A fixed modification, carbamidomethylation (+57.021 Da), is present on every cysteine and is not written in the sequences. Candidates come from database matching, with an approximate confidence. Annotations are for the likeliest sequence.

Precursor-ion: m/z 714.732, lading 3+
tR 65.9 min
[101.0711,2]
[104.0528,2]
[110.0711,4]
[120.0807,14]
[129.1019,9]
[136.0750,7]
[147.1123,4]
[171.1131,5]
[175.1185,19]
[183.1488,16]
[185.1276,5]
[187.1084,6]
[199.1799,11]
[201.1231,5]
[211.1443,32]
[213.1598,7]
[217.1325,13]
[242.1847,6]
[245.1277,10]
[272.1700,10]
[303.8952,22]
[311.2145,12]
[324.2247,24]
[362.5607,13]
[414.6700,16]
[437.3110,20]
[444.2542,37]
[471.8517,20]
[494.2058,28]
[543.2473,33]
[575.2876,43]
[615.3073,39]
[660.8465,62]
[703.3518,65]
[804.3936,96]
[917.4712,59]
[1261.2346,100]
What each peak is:
- y1, 175.12
- y4, 444.25
- y5, 575.29
- y6, 703.35
- y7, 804.39
- y8, 917.47
- b3, 324.22
- b4, 437.31
- a2, 199.18
- int LP-CO, 183.15
- int SL, 201.12
- int LP, 211.14
- imm Q, 101.07
- imm M, 104.05
- imm F, 120.08
ID: LLPLLPLFCASLTQMPTAR
Chance of being right: 0.90
Share of listed intensity explained: 51%
From protein: Peptidase M16C associated domain-containing protein (PPAR00522_LOCUS9137, A0A7S0UV25)
Position in protein: 84-102
Measured neutral mass: 2141.174 Da

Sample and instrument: This sample is of Polytomella sp. SAG 198.80 origin. Experimental condition: strain: SAG 198.80; material: cells; medium: HAP medium with acetate (1 gC/L); time: exponential growth phase. enzyme=trypsin. Data were collected on Q Exactive HF.